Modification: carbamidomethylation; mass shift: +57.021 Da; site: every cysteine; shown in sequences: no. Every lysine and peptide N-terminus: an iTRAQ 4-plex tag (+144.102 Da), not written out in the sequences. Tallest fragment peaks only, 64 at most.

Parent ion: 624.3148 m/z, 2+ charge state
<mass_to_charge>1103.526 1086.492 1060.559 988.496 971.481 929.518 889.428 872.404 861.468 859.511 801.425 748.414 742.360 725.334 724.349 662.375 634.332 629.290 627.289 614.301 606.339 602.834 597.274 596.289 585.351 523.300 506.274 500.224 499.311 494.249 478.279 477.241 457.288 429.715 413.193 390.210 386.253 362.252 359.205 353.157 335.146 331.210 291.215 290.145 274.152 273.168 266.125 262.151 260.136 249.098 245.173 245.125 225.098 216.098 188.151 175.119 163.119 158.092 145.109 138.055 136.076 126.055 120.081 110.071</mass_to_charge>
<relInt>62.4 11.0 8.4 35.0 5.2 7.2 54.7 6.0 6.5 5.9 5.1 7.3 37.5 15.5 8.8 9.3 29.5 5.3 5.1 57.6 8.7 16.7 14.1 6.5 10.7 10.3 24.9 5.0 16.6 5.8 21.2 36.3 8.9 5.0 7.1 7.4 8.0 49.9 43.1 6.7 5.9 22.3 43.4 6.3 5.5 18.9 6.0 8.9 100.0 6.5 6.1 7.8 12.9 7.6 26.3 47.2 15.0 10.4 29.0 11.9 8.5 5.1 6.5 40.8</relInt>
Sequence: DVFQHSQSR (confidence 99%)
Formula: C50[13C]3H82N17[15N]O17; Error: -2.1 ppm; Bond coverage: 8 of 8; Species: Mus musculus; Measured neutral mass: 1246.615 Da; Order taken from the database: none
Assigned peaks:
immonium H: 110.071
immonium F: 120.081
tag ion: 145.109
y1-NH3: 158.092
y1: 175.119
internal SQ: 216.098
internal HS: 225.098
y2-NH3: 245.125
b1: 260.136
y2: 262.151
internal QH: 266.125
a2: 331.210
internal QHS-H2O: 335.146
internal QHS: 353.157
b2: 359.205
y3: 390.210
internal FQH: 413.193
b6++: 429.715
y4: 477.241
a3: 478.279
internal FQHS: 500.224
b3: 506.274
y5-H2O: 596.289
y5-NH3: 597.274
a4: 606.339
y5: 614.301
b4: 634.332
y6-H2O: 724.349
y6-NH3: 725.334
y6: 742.360
y7-NH3: 872.404
y7: 889.428
y8: 988.496

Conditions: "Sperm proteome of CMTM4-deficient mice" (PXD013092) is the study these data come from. The sample comes from Mus musculus. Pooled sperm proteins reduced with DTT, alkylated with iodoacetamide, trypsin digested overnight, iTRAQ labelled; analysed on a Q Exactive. The sample: material: sperm; itraq mix: Cmtm4 knockout and wild type. Digestion was done with trypsin. Instrument of acquisition: Q Exactive.